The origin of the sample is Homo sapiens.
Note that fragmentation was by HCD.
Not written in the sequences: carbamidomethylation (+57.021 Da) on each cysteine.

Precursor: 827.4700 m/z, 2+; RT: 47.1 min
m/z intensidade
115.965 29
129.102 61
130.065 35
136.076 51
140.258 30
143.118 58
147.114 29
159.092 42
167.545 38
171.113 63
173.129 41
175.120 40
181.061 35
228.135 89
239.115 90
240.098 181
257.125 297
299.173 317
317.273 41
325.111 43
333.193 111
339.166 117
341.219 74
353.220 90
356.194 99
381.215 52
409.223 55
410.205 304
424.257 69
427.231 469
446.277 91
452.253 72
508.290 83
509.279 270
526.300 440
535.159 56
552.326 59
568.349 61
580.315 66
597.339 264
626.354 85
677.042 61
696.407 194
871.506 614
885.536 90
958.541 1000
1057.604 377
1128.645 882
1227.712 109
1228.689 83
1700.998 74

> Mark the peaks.
147.11 -> y1; 333.19 -> y2; 446.28 -> y3; 871.51 -> y8; 958.54 -> y9; 1057.60 -> y10; 1128.65 -> y11; 1227.71 -> y12; 171.11 -> b2; 299.17 -> b3; 427.23 -> b4; 526.30 -> b5; 597.34 -> b6; 696.41 -> b7; 129.10 -> y1-H2O; 409.22 -> b4-H2O; 410.21 -> b4-NH3; 508.29 -> b5-H2O; 509.28 -> b5-NH3; 580.32 -> b6-NH3; 143.12 -> a2; 228.14 -> int VQ; 257.13 -> int QQ; 356.19 -> int VQQ; 159.09 -> imm. W

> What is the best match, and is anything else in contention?
#1 AVQQVAVSPSGALLWK | 0.99

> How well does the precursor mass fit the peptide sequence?
A theoretical m/z of 827.4698 puts the error at +0.3 ppm.